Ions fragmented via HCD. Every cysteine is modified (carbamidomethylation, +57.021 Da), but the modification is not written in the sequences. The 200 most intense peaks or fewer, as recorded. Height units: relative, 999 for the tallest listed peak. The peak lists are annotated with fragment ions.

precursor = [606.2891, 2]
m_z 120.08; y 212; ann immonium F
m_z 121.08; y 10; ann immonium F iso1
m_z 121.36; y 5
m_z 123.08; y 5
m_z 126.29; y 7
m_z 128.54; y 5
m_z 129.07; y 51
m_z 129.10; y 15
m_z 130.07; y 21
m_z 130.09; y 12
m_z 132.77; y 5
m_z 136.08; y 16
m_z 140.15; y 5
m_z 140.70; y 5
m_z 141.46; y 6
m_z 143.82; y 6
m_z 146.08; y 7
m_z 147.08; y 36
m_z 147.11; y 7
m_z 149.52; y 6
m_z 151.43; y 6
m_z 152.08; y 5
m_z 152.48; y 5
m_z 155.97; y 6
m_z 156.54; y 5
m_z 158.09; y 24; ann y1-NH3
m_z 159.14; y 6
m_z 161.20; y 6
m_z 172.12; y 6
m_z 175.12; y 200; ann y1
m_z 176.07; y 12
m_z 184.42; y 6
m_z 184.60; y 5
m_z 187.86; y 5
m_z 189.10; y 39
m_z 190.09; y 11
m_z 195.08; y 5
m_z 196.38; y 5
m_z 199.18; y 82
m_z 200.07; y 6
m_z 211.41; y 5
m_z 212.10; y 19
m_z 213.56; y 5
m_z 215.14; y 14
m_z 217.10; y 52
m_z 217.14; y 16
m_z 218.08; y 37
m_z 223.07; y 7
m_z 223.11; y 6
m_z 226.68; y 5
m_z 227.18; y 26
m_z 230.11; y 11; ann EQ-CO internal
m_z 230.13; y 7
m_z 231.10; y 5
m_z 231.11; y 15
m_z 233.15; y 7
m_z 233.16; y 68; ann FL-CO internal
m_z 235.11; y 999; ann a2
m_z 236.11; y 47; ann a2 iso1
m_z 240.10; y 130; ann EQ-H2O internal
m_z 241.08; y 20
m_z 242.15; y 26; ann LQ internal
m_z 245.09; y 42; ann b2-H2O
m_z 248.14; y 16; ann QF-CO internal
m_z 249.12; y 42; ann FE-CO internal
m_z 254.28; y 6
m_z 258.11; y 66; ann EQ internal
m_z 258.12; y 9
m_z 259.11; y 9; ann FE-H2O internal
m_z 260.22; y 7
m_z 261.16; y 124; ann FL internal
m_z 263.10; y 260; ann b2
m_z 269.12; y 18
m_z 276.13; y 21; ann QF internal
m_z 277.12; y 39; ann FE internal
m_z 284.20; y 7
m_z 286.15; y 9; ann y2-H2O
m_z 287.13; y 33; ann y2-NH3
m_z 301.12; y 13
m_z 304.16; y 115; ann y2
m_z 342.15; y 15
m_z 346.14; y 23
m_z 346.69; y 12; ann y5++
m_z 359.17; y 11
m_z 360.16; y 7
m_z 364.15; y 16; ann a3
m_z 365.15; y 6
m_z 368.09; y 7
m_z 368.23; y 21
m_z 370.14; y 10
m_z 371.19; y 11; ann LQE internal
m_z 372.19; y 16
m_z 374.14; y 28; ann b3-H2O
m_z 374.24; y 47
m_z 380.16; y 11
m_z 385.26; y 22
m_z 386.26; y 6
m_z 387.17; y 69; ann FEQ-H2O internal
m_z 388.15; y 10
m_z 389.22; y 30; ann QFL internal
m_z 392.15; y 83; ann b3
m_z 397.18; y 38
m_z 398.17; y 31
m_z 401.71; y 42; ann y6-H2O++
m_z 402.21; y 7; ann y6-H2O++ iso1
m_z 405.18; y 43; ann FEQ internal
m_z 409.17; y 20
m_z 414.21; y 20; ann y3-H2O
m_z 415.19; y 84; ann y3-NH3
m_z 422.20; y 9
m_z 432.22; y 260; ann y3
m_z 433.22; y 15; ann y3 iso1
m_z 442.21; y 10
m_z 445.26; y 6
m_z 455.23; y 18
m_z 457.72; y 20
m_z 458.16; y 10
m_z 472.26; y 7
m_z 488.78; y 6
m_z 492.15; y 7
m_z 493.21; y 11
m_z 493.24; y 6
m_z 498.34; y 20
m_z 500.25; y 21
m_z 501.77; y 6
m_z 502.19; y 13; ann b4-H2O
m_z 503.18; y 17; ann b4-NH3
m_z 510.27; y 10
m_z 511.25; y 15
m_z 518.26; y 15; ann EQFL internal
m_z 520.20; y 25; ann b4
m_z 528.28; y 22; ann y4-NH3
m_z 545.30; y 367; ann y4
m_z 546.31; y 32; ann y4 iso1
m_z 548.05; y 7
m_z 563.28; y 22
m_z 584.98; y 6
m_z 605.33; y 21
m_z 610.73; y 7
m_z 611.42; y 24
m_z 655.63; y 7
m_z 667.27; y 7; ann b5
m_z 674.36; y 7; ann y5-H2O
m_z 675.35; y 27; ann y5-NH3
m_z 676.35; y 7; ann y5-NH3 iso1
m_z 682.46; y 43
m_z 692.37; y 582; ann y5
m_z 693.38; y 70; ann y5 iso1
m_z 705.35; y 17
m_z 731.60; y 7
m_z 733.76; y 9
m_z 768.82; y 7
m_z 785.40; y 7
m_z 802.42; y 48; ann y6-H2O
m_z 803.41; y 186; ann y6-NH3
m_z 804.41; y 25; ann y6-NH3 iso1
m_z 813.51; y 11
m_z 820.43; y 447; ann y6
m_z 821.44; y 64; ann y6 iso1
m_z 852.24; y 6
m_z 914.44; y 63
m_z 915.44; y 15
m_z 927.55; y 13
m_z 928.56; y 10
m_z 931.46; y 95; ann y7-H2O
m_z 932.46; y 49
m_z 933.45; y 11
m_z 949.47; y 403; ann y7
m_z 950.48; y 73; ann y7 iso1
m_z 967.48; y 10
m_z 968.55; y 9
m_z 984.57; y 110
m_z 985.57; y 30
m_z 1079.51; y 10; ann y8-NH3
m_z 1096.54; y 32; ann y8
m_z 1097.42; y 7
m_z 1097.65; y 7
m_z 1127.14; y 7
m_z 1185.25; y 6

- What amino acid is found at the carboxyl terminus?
  Arginine, i.e. R.

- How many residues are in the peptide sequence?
  A total of 9 residues.

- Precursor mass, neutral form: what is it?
  Take the m/z, subtract 1.00728, multiply what remains by 2, and you get 1210.564 Da.

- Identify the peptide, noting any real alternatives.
  N(deam)FEQFLQER
Chance of being right: 0.99

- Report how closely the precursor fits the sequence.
  By calculation the m/z is 606.2882, which means an error of +1.5 ppm.

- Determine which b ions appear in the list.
  b2, b3, b4 and b5.

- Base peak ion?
  m/z 235.11 is a2: the first 2 residues (NF), charge 1+, minus CO.